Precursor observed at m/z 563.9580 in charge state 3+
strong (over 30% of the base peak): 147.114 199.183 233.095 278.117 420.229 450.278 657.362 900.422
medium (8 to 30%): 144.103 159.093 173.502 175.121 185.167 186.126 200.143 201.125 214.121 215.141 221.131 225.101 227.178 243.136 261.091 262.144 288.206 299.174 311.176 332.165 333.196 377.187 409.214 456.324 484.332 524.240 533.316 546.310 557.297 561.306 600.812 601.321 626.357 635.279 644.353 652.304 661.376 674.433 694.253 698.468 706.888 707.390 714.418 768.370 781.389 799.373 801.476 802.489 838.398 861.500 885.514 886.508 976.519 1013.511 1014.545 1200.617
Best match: YNVLSHDSIQISWK (confidence 0.99)
Mods: none; Chemical formula: C77H116N20O23; Calculated mass: 1688.8522 Da; Precursor mass error: -0.0 ppm; Share of listed intensity explained: 30%; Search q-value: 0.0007
Annotated peaks:
- 147.114: y1
- 159.093: imm(W)
- 261.091: b2-NH3
- 278.117: b2
- 333.196: y2
- 377.187: b3
- 420.229: y3
- 533.316: y4
- 557.297: y9(2+)
- 600.812: y10(2+)
- 644.353: y5-NH3
- 657.362: y11(2+)
- 661.376: y5
- 706.888: y12(2+)
- 707.390: y12(2+)+i
- 861.500: y7
- 976.519: y8
- 1200.617: y10

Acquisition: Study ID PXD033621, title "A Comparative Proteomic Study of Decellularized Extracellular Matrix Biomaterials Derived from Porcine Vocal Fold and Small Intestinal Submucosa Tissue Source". Organism(s): Sus scrofa. Conditions of this sample: material: small intestinal submucosa; treatment: decellularized (commercial). The digestion used trypsin. MS/MS acquired on Orbitrap Fusion.